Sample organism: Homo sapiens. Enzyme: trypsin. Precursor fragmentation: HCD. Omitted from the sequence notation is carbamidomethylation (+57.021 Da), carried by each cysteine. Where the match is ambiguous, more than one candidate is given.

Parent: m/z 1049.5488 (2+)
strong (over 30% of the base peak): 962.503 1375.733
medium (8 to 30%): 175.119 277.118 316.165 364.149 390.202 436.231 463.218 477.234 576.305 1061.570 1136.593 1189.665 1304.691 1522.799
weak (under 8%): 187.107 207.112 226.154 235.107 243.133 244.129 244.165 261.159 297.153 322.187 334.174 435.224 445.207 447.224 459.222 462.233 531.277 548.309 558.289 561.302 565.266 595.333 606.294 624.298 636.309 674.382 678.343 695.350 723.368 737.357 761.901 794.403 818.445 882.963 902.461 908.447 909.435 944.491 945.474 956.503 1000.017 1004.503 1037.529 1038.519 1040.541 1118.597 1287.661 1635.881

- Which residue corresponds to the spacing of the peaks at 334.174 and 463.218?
  Taking the difference yields 129.044, in agreement with glutamate (E), residue mass 129.043.

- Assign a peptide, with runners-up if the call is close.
  VSFELFADKVPKTAENFR
Estimated probability: 0.99

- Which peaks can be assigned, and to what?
  y(1) at 175.12, b(2) at 187.11, SF-28 internal at 207.11, PK internal at 226.15, SF internal at 235.11, EL internal at 243.13, DK internal at 244.13, LF internal at 261.16, FE internal at 277.12, b(3)-18 at 316.17, y(2) at 322.19, b(3) at 334.17, SFE internal at 364.15, FEL internal at 390.20, a(4) at 435.22, y(3) at 436.23, b(4)-18 at 445.21, LFAD internal at 447.22, FADK internal at 462.23, b(4) at 463.22, SFEL internal at 477.23, a(5) at 548.31, b(5)-18 at 558.29, y(4) at 565.27, b(5) at 576.31, y(10)^2 at 595.33, y(5) at 636.31, b(6) at 723.37, y(6) at 737.36, y(13)^2 at 761.90, b(7) at 794.40, y(14)^2 at 818.45, y(15)^2 at 882.96, b(8) at 909.44, y(8)-18 at 944.49, y(8)-17 at 945.47, y(16)^2 at 956.50, y(8) at 962.50, y(17)^2 at 1000.02, b(9) at 1037.53, p-18^2 at 1040.54, y(9) at 1061.57, b(10)-18 at 1118.60, b(10) at 1136.59, y(10) at 1189.67, y(11)-17 at 1287.66, y(11) at 1304.69, y(12) at 1375.73, y(13) at 1522.80, y(14) at 1635.88

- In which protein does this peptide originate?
  Peptidyl-prolyl cis-trans isomerase A (PPIA, P62937), residues 20 to 37.

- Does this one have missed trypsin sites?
  2 (after K9 and K12).